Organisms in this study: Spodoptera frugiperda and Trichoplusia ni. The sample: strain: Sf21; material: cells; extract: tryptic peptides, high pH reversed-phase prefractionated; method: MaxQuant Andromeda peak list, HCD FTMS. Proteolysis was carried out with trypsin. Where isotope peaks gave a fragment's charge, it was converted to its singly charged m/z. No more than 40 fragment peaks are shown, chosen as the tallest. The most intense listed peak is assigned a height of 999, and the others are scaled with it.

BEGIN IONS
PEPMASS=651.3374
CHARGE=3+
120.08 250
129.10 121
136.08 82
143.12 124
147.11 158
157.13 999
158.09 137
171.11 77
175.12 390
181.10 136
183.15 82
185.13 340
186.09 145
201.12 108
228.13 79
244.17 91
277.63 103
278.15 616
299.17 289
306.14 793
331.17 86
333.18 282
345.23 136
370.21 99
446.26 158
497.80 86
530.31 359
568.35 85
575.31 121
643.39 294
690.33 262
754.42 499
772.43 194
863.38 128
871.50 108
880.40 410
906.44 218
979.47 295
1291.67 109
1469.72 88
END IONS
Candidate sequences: none found
Measured neutral mass: 1950.990 Da